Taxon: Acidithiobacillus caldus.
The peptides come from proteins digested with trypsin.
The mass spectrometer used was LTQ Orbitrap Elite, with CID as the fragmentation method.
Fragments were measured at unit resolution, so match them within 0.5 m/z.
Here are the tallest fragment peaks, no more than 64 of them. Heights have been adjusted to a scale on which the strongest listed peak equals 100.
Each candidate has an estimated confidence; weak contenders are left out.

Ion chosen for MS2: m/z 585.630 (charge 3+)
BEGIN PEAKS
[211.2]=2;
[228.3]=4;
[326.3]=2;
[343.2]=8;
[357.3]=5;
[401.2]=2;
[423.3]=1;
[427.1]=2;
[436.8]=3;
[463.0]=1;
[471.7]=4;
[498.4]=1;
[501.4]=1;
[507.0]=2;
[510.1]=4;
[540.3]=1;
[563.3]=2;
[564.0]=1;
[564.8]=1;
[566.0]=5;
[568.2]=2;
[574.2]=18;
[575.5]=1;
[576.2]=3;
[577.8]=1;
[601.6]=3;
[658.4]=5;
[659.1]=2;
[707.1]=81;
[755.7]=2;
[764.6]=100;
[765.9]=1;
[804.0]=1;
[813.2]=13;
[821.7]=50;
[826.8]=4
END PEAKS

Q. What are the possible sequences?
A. INDPNAEEQRQALEK
Probability correct: 99%
Other possibilities: none found

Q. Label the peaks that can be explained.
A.
y7^2+	436.8
y9^2+	566.0
y10^2+	601.6
y11^2+	658.4
y12^2+	707.1
y12^3+	471.7
y13^2+	764.6
y13^3+	510.1
y14^2+	821.7
b2	228.3
b3	343.2
y14-NH3^2+	813.2

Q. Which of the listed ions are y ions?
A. y7, y9, y10, y11, y12, y13 and y14.

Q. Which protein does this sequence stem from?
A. Chaperone protein ClpB (clpB, A0A1E7YLA4), residues 149 to 163.